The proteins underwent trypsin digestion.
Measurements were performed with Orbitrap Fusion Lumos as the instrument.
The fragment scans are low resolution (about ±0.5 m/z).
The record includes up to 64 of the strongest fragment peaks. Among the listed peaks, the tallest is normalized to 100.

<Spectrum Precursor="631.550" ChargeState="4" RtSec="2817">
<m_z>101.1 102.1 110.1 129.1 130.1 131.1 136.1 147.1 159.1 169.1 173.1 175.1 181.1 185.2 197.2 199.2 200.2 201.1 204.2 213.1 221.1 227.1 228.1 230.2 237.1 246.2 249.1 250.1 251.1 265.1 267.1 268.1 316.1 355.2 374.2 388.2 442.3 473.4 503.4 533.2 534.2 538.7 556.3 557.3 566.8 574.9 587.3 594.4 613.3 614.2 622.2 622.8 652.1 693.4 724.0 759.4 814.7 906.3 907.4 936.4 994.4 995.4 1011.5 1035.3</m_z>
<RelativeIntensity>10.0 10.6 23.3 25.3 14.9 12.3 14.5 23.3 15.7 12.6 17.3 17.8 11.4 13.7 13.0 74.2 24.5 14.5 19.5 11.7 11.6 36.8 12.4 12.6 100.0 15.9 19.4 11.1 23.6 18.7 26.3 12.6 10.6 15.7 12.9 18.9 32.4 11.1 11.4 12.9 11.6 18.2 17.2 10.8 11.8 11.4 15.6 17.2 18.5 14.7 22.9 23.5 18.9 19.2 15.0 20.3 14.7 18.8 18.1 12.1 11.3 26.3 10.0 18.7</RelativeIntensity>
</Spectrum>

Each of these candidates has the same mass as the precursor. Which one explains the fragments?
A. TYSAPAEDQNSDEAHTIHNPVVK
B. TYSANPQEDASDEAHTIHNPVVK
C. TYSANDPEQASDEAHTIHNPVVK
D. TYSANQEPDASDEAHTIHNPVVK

Answer: C
For the b and y ions, the match counts are 10 for A, 12 for B, 14 for C and 12 for D.

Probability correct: 99%
Fragment annotation:
imm. H 110.1
y1-H2O 129.1
imm. Y 136.1
y1 147.1
y3++ 173.1
a2 237.1
y2 246.2
b2 265.1
y4 442.3
y5 556.3
y11++ 622.8
y6 693.4
y13++ 724.0
y14++ 759.4
y17++ 936.4